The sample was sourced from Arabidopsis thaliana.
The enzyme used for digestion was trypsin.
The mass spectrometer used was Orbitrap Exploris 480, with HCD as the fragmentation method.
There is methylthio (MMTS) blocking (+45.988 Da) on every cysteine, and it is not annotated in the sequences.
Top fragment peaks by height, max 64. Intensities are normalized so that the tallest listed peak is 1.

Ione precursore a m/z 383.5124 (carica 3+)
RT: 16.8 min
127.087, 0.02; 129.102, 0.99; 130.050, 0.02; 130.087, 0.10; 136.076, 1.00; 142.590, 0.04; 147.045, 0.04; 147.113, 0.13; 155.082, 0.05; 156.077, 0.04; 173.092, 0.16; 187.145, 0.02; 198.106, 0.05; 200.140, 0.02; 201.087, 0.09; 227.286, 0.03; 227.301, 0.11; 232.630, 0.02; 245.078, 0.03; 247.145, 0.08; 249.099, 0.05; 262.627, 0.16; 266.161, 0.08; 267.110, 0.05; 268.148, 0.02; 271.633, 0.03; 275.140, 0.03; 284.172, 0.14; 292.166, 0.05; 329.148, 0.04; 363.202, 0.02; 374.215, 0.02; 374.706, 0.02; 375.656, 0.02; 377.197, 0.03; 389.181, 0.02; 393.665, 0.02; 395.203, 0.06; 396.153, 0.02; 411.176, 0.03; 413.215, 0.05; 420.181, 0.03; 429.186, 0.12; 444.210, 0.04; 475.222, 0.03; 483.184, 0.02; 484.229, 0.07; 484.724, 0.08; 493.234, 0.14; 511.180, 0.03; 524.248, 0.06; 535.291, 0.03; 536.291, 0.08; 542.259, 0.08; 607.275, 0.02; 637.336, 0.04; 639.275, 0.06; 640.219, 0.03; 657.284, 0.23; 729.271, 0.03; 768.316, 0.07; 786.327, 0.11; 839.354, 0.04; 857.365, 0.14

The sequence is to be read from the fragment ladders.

With m/z 383.5124 and charge 3+, the precursor has a neutral mass of 1147.515 Da.

y ladder (C-terminus first), start = water + proton (19.018):
y1 147.113: +128.095 = K
y2 284.172: +137.059 = H
y3 413.215: +129.043 = E
y4 542.259: +129.044 = E
y5 657.284: +115.025 = D
y6 786.327: +129.043 = E
y7 857.365: +71.038 = A
From: last y ion; to: whole peptide (MH+); difference: 291.16 = a gap consistent with K + Y

In the b series, reading runs from the N-terminus and begins at a proton (1.007):
b2 292.166: +291.159 = a gap consistent with K + Y
b3 363.202: +71.036 = A
b5 607.275: +244.073 = a gap consistent with D + E, or M(+15.99) + P

Partial sequence: (291.159 Da)AEDEEHK.

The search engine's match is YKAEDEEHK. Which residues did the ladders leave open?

291.159 Da is YK, whose residues add up to 291.158.
The peptide's calculated mass is 1147.515 Da.

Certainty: firm, 99%
Peak identities:
136.08 → immonium Y
129.10 → y1-H2O
657.28 → y5
173.09 → int(AE-CO)
262.63 → y4-H2O^2
284.17 → y2
857.37 → y7
493.23 → y8^2
147.11 → y1
429.19 → y7^2
786.33 → y6
130.09 → y1-NH3
201.09 → int(AE)
266.16 → y2-H2O
542.26 → y4
484.72 → y8-NH3^2
768.32 → y6-H2O
484.23 → y8-H2O^2
395.20 → y3-H2O
524.25 → y4-H2O
639.28 → y5-H2O
292.17 → b2
249.10 → int(EH-H2O)
198.11 → y3-H2O^2
267.11 → int(EH)
413.22 → y3
329.15 → y5^2
142.59 → y2^2
839.35 → y7-H2O
444.21 → int(KAED)
511.18 → int(DEEH)
420.18 → y7-H2O^2
275.14 → b2-NH3
245.08 → int(ED)
271.63 → y4^2
475.22 → b4-NH3
396.15 → int(EEH)
607.28 → b5
393.67 → y6^2
363.20 → b3
200.14 → int(KA)